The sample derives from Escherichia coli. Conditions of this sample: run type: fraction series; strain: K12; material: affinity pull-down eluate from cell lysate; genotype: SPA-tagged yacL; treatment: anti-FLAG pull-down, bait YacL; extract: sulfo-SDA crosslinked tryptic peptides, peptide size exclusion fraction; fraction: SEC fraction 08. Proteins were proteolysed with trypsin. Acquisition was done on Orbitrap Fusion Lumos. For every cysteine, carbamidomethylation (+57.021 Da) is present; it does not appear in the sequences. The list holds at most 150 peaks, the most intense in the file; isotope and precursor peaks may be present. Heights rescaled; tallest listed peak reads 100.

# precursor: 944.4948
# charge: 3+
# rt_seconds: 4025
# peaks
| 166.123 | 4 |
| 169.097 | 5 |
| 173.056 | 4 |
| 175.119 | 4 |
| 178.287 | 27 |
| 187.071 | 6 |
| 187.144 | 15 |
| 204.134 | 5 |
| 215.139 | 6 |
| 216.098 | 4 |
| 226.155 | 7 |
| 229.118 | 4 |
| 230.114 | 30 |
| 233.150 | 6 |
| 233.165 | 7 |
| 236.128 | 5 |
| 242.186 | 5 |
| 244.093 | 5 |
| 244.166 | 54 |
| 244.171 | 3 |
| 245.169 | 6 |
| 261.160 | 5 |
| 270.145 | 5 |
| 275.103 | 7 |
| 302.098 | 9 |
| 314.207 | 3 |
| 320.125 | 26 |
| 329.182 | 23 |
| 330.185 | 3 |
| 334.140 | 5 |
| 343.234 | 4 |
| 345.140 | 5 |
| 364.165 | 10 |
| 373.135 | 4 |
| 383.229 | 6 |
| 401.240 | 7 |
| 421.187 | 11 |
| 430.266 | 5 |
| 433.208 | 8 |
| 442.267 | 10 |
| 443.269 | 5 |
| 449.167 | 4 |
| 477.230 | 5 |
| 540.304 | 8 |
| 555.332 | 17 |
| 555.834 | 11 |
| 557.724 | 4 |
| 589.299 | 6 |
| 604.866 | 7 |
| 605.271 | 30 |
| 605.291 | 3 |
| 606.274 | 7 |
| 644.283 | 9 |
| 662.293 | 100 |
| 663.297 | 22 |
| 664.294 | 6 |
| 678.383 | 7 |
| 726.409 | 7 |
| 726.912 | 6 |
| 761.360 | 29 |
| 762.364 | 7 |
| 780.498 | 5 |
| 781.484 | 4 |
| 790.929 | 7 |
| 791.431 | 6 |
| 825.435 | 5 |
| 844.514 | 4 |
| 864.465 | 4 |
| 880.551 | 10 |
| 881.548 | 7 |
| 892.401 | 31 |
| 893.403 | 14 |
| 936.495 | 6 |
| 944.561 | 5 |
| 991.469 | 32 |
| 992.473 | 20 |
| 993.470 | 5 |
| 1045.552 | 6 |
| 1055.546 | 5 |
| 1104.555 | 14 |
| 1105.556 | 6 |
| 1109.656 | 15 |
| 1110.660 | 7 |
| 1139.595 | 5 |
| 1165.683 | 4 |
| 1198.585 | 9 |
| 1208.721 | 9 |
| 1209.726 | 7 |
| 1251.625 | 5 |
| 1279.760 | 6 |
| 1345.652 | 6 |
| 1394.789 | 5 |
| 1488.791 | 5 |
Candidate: TQVIKPLTLDVADGEFIVMVGPSGCGK [99%]
Error: +0.6 ppm
Bonds covered: 19 of 26
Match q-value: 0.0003
Protein: sn-glycerol-3-phosphate import ATP-binding protein UgpC (ugpC, Q8X6U5)
Organism: Escherichia coli
Annotation: internal-DG (173.056) | internal-AD (187.071) | internal-LT-CO (187.144) | y2 (204.134) | internal-LT (215.139) | internal-KP (226.155) | internal-LD (229.118) | b2 (230.114) | internal-FI-CO (233.165) | internal-IK (242.186) | internal-ADG (244.093) | internal-FI (261.160) | internal-DGE (302.098) | b3 (329.182) | internal-VMV (330.185) | internal-GEF (334.140) | y3 (364.165) | internal-ADGE (373.135) | y4 (421.187) | b4 (442.267) | internal-IVMV (443.269) | internal-DGEF (449.167) | internal-PLTLD (540.304) | b10^2 (555.332) | b10^2+i (555.834) | b11^2 (604.866) | y6 (605.271) | y6+i (606.274) | y7-H2O (644.283) | y7 (662.293) | y7+i (663.297) | y7+2i (664.294) | b14^2 (726.409) | b14^2+i (726.912) | y8 (761.360) | y8+i (762.364) | b7 (780.498) | b15^2 (790.929) | b15^2+i (791.431) | b16^2 (864.465) | y9 (892.401) | y9+i (893.403) | y10 (991.469) | y10+i (992.473) | y10+2i (993.470) | y11 (1104.555) | y11+i (1105.556) | b10 (1109.656) | b10+i (1110.660) | b11 (1208.721) | b11+i (1209.726) | y12 (1251.625) | b12 (1279.760) | b13 (1394.789)